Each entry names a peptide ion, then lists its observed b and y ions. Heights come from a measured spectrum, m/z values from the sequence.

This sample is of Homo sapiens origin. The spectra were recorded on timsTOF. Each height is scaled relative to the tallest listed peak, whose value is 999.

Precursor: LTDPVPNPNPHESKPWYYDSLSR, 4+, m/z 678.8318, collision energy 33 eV
330.166	387 <b3>
462.267	999 <y4>
526.287	412 <b5>
577.294	335 <y5>
593.780	580 <y9(2+)>
701.344	361 <y11(2+)>
740.357	580 <y6>
812.410	458 <b15(2+)>
834.394	387 <y13(2+)>
882.921	380 <y14(2+)>
903.421	445 <y7>
988.469	528 <y16(2+)>
1045.490	716 <y17(2+)>
1068.513	361 <b18(2+)>
1094.016	290 <y18(2+)>
1186.553	741 <y9>
1401.680	297 <y11>

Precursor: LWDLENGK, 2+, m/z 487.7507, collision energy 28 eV
204.134	238 <y2>
300.171	136 <b2>
318.177	182 <y3>
415.198	204 <b3>
447.220	510 <y4>
528.282	214 <b4>
560.304	289 <y5>
657.324	122 <b5>
675.331	999 <y6>
828.389	117 <b7>
861.410	702 <y7>

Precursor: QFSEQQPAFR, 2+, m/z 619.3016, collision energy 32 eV
276.134	86 <b2>
322.187	115 <y2>
363.166	133 <b3>
393.224	54 <y3>
490.277	999 <y4>
492.209	133 <b4>
618.336	184 <y5>
620.267	130 <b5>
746.394	337 <y6>
748.326	74 <b6>
875.437	166 <y7>
916.416	101 <b8>
962.469	210 <y8>
1063.484	59 <b9>
1109.537	63 <y9>

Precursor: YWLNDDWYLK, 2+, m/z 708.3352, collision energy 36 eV
260.197	249 <y2>
350.150	999 <b2>
423.260	311 <y3>
463.234	465 <b3>
577.277	213 <b4>
609.340	479 <y4>
724.366	271 <y5>
807.331	193 <b6>
839.393	414 <y6>
953.436	663 <y7>
993.410	302 <b7>
1066.520	677 <y8>
1252.600	179 <y9>